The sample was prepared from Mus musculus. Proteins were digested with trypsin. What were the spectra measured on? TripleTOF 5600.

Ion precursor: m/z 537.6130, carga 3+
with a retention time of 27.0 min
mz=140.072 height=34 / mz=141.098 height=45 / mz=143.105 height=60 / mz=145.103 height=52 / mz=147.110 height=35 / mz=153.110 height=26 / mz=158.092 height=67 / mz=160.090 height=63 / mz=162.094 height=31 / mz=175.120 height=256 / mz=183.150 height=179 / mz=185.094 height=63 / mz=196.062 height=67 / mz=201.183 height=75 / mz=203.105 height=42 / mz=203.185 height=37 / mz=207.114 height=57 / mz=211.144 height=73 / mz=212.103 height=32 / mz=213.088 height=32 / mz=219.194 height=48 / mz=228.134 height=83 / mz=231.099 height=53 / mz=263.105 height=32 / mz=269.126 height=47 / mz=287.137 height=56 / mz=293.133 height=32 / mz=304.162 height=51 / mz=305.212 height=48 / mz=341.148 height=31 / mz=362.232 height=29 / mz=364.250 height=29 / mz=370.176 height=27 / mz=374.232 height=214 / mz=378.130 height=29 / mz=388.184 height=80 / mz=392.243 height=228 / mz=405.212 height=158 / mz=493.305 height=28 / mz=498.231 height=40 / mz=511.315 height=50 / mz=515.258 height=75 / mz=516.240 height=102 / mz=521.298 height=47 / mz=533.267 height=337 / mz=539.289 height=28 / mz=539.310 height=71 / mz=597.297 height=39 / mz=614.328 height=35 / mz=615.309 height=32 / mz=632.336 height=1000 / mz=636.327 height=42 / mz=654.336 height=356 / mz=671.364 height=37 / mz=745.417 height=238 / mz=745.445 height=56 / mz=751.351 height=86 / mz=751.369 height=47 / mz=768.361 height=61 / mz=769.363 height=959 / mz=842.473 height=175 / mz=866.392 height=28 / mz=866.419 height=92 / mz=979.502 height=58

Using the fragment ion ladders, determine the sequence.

At charge 3+, a precursor m/z of 537.6130 gives a neutral mass of 1609.817 Da.

We read the y series from the C-terminus, starting from water plus a proton (19.018):
y1 175.120: +156.102 = R
y2 304.162: +129.042 = E
y3 405.212: +101.050 = T
y4 533.267: +128.055 = Q
y5 632.336: +99.069 = V
y6 745.417: +113.081 = L/I
y7 842.473: +97.056 = P
Delta (MH+ - last y): 768.35 = an unresolved gap

In the b series, reading runs from the N-terminus and begins at a proton (1.007):
b1 392.243: +391.236 = S with the terminal +304.21
b2 539.310: +147.067 = F
b3 654.336: +115.026 = D
b4 769.363: +115.027 = D
b5 866.419: +97.056 = P
b6 979.502: +113.083 = L/I

Match = (itraq8)-SFDDPIVQTER, mass (calc.) = 1609.825 Da. The masses do not tell L from I, so that choice is not read from the ladders.

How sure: 99%
Fragment assignments: y1-NH3 at 158.09 | y1 at 175.12 | internal-PI-CO at 183.15 | internal-DP-CO at 185.09 | y3²⁺ at 203.11 | internal-PI at 211.14 | internal-DP at 213.09 | internal-VQ at 228.13 | internal-TE at 231.10 | y2-NH3 at 287.14 | y2 at 304.16 | cleaved tag at 305.21 | a1 at 364.25 | internal-FDD at 378.13 | y3-NH3 at 388.18 | b1 at 392.24 | y3 at 405.21 | a2 at 511.32 | y4-H2O at 515.26 | y4-NH3 at 516.24 | b2-H2O at 521.30 | y4 at 533.27 | b2 at 539.31 | y5-H2O at 614.33 | y5-NH3 at 615.31 | y5 at 632.34 | b3-H2O at 636.33 | b3 at 654.34 | y6 at 745.42 | b4-H2O at 751.35 | b4 at 769.36 | y7 at 842.47 | b5 at 866.42 | b6 at 979.50